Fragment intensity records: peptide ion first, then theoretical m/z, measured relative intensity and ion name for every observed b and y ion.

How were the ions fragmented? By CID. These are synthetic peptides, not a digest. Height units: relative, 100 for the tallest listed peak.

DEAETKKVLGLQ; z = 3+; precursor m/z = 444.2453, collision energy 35
147.08=14 = y1
245.08=14 = b2
260.16=5 = y2
316.11=5 = b3
317.18=2 = y3
329.22=4 = y6^2+
393.27=2 = y7^2+
401.70=7 = b7^2+
430.27=100 = y4
508.31=6 = y9^2+
529.33=3 = y5
536.29=5 = b10^2+
543.83=70 = y10^2+
546.20=3 = b5
592.83=30 = b11^2+
608.35=3 = y11^2+
657.43=5 = y6
674.30=1 = b6

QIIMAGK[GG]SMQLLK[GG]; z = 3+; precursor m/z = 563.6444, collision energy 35
242.15=4 = b2
244.17=2 = y3^2+
261.16=100 = y1
308.19=2 = y4^2+
355.23=4 = b3
373.72=3 = y5^2+
374.24=47 = y2
417.23=6 = y6^2+
428.74=3 = b7^2+
472.26=9 = b8^2+
486.27=5 = b4
487.32=31 = y3
537.78=14 = b9^2+
557.31=17 = b5
601.80=4 = b10^2+
602.33=43 = y9^2+
614.33=5 = b6
615.38=15 = y4
658.35=6 = b11^2+
667.85=46 = y10^2+
714.89=21 = b12^2+
724.39=38 = y11^2+
746.42=10 = y5
780.93=5 = y12^2+
833.45=14 = y6
856.47=1 = b7
943.50=11 = b8
1074.54=9 = b9
1075.59=5 = y7

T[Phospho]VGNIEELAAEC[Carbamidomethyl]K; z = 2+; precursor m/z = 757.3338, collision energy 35
281.09=7 = b2
307.14=40 = y2
338.11=45 = b3
346.18=1 = y6^2+
410.70=3 = y7^2+
436.19=48 = y3
452.15=4 = b4
475.22=2 = y8^2+
507.22=100 = y4
531.76=4 = y9^2+
565.24=25 = b5
578.26=87 = y5
588.78=6 = y10^2+
617.29=18 = y11^2+
666.83=7 = y12^2+
691.34=97 = y6
694.28=9 = b6
820.39=52 = y7
823.32=2 = b7
936.41=7 = b8
949.43=83 = y8
1007.44=3 = b9
1062.51=24 = y9
1078.48=5 = b10
1176.56=28 = y10
1207.52=7 = b11
1233.58=53 = y11
1332.65=7 = y12
1367.55=4 = b12

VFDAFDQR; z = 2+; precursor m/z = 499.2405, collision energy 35
175.12=3 = y1
247.14=26 = b2
303.18=15 = y2
362.17=17 = b3
376.17=9 = y6^2+
418.20=12 = y3
433.21=13 = b4
449.71=7 = y7^2+
565.27=25 = y4
580.28=7 = b5
636.31=18 = y5
695.30=11 = b6
751.34=100 = y6
823.36=2 = b7
898.41=6 = y7

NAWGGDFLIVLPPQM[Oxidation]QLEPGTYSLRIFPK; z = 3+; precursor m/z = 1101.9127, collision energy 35
639.86=1 = y11^2+
704.39=1 = y12^2+
748.30=2 = b7
860.54=1 = y7
861.39=3 = b8
974.47=6 = b9
1011.03=3 = y17^2+
1023.60=1 = y8
1059.56=100 = y18^2+
1073.54=7 = b10
1116.10=6 = y19^2+
1165.63=26 = y20^2+
1186.63=11 = b11
1278.72=12 = y11
1352.25=4 = y23^2+
1400.71=1 = b25^2+
1407.76=1 = y12
1409.76=3 = y24^2+
1438.27=1 = y25^2+
1466.79=11 = y26^2+

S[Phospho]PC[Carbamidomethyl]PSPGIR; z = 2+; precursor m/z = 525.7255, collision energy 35
175.12=6 = y1
265.06=5 = b2
288.20=1 = y2
313.68=4 = y6^2+
345.22=3 = y3
393.70=85 = y7^2+
425.09=40 = b3
442.28=48 = y4
609.17=18 = b5
626.36=100 = y6
786.39=3 = y7
876.33=5 = b8